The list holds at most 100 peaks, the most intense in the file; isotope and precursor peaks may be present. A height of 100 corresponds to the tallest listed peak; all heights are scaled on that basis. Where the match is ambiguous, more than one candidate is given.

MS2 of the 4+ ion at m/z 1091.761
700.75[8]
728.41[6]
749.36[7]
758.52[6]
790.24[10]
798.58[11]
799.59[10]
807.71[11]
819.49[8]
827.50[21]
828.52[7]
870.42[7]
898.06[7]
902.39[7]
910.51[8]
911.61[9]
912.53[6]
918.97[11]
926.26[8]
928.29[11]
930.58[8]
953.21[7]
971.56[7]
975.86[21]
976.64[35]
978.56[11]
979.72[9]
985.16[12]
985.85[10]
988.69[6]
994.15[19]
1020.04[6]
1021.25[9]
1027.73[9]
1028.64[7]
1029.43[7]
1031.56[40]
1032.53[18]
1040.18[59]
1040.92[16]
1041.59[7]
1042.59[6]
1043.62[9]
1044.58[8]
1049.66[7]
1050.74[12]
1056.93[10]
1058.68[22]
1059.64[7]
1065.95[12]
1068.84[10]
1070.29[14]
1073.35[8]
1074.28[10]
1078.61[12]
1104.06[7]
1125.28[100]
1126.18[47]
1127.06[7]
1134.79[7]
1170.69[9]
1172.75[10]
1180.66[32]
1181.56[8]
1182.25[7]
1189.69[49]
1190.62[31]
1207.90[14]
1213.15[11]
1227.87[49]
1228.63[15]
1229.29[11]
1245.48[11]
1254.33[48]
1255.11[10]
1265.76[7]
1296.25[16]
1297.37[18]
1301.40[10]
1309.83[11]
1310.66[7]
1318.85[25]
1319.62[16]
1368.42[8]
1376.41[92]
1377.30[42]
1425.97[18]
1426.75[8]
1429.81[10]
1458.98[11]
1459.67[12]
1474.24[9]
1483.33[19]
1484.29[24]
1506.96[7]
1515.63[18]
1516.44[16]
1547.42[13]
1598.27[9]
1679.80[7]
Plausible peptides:
#1 GGVYHTLVTNQTQDVDEEEGLQDDEEEELIAEFIQDKK | good, 90%
Modified residues: none
Molecular formula: C186H287N47O74
Explained intensity: 36%
Backbone bonds with an ion: 15 of 37
Measured neutral mass: 4363.015 Da
Labelled peaks:
978.56	y8
1040.18	y17++
1125.28	y19++
1189.69	y20++
1254.33	y21++
1318.85	y22++
1376.41	y23++
1425.97	y24++
1483.33	y25++
1547.42	y26++
1213.15	y31+++
728.41	b7
827.50	b8
928.29	b9
1170.69	b11
994.15	b18++
1058.68	b19++
1207.90	b22++
910.51	b9-H2O
1049.66	b19-H2O++
828.52	b8 iso1

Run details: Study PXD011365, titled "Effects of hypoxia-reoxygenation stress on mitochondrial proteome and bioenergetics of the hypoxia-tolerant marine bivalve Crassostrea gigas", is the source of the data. Sample from Magallana gigas. Recorded for this sample: material: gill mitochondria; extract: phosphoprotein-enriched mitochondrial proteins. Protease for the digest: trypsin. Low-resolution MS/MS; allow 0.5 m/z on fragment masses.